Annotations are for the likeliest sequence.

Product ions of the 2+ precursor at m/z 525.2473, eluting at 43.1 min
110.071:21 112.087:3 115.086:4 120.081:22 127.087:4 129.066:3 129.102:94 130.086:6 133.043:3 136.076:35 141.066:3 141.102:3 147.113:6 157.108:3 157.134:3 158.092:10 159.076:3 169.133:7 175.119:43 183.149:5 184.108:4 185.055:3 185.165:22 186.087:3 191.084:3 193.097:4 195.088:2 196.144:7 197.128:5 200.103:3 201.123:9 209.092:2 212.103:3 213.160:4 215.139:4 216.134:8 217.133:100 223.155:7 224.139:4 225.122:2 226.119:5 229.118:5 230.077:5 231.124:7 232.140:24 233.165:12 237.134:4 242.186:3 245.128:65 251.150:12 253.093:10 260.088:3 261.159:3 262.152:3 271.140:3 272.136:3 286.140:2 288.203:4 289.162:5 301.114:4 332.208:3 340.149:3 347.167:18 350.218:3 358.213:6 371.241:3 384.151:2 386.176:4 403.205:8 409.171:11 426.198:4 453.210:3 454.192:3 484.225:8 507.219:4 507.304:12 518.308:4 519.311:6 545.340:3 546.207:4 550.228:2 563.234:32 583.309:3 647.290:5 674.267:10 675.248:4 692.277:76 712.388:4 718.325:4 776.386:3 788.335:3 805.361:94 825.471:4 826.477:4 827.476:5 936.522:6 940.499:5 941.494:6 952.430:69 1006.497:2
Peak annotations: y(1) at 175.119, y(2) at 232.140, y(3) at 289.162, y(4) at 403.205, y(5) at 563.234, y(6) at 692.277, y(7) at 805.361, y(8) at 952.430, b(2) at 245.128, b(3) at 358.213, b(5) at 647.290, y(1)-18 at 157.108, y(1)-17 at 158.092, y(3)-17 at 272.136, y(4)-17 at 386.176, y(5)-17 at 546.207, y(6)-18 at 674.267, y(6)-17 at 675.248, y(7)-17 at 788.335, a(2) at 217.133, int(FI-28) at 233.165, int(FI) at 261.159, int(FIEC(cam)) at 550.228, R-17 immonium at 112.087, F immonium at 120.081, C(cam) immonium at 133.043
Possible sequences:
- PFIEC(cam)NGGR, 99%
Mods: carbamidomethylation on C5
Theoretical neutral mass: 1048.4760 Da
Error: +3.8 ppm
Species: Homo sapiens
Measured neutral mass: 1048.480 Da

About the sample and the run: This sample is of Homo sapiens origin. The sample: clinical group: histologically normal; time: adult; material: rectum; extract: basic reversed-phase peptide fractionation; method: basic reversed-phase fractionation, LTQ Orbitrap Elite; fraction: 04. The fragmentation method was HCD.